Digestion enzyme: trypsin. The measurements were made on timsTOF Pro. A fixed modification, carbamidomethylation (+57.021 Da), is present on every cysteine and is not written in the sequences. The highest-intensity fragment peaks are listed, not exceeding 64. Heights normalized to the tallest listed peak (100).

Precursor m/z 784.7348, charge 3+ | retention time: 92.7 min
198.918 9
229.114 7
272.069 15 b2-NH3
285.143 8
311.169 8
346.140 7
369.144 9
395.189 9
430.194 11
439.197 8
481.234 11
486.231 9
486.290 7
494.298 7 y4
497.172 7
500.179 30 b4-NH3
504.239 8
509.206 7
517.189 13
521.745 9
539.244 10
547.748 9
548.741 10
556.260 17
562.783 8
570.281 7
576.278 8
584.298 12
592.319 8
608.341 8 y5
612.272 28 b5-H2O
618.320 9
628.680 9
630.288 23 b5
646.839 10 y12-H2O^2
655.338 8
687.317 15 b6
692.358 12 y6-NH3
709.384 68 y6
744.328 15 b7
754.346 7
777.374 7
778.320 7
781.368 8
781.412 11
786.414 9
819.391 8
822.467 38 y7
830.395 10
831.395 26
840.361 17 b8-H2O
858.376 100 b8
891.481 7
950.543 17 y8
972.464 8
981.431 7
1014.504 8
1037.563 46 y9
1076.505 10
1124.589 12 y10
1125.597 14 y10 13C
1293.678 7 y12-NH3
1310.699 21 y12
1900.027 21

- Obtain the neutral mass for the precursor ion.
  2351.183 Da. Working: subtract the proton mass 1.00728 from the m/z, then multiply by 3.

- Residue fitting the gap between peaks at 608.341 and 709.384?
  The spacing comes out at 101.043. That corresponds to threonine (T), residue mass 101.048.

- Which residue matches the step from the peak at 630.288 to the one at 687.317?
  The gap comes to 57.029. The residue that fits is glycine (G), residue mass 57.021.

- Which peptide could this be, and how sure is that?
  QCIDLGGNLASVSSQLTNSFLK
Conf.: 0.99
Competing matches: n/a

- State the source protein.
  Ladderlectin-like (LOC113109951, A0A6P6Q8A0, Carassius auratus), residues 56 to 77.

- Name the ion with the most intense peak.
  What appears at m/z 858.376 is b8, namely the first 8 residues (QCIDLGGN), charge 1+.

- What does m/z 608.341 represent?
  Ion: y5. m/z: 608.341. Corresponds to the last 5 residues (NSFLK), charge 1+.

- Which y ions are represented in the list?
  y4, y5, y6, y7, y8, y9, y10 and y12.